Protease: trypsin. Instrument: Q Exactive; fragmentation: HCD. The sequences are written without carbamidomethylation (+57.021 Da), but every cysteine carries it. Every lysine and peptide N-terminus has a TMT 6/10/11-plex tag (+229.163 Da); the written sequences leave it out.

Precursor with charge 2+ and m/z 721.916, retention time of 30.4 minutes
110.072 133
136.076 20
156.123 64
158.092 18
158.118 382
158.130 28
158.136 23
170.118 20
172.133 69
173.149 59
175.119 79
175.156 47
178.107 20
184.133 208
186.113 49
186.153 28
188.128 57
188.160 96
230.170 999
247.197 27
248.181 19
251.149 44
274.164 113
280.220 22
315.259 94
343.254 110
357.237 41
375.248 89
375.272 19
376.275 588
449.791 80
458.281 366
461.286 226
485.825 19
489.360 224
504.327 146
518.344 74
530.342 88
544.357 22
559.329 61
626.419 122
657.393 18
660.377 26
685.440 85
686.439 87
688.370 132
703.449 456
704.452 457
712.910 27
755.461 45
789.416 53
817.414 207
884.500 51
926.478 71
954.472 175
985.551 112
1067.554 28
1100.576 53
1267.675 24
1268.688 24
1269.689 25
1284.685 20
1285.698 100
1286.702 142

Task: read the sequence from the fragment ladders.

For precursor m/z 721.916 and charge 2+: neutral mass 1441.817 Da.

We read the y series from the C-terminus, starting from water plus a proton (19.018):
y1 376.275: +357.257 = K(+229.16)
y2 489.360: +113.085 = L/I
y3 626.419: +137.059 = H
y4 755.461: +129.042 = E
y5 884.500: +129.039 = E
y6 985.551: +101.051 = T
y7 1100.576: +115.025 = D
What remains between the final y ion and the whole peptide (MH+)? 342.25 = L/I with the terminal +229.16

In the b series, reading runs from the N-terminus and begins at a proton (1.007):
b1 343.254: +342.247 = L/I with the terminal +229.16
b2 458.281: +115.027 = D
b3 559.329: +101.048 = T
b4 688.370: +129.041 = E
b5 817.414: +129.044 = E
b6 954.472: +137.058 = H
b7 1067.554: +113.082 = L/I
Remainder from the last b ion to MH+ minus water: 357.26 = K(+229.16)

Match: LDTEEHLK, calculated mass 1441.818 Da. Caveat: nothing in these steps tells L from I.

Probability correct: 0.99
Labelled peaks: 376.28 y1 | 489.36 y2 | 626.42 y3 | 755.46 y4 | 884.50 y5 | 985.55 y6 | 1100.58 y7 | 343.25 b1 | 458.28 b2 | 559.33 b3 | 688.37 b4 | 817.41 b5 | 954.47 b6 | 1067.55 b7 | 315.26 a1 | 660.38 a4 | 789.42 a5 | 926.48 a6 | 712.91 prec-H2O(2+) | 110.07 immonium H | 230.17 cleaved tag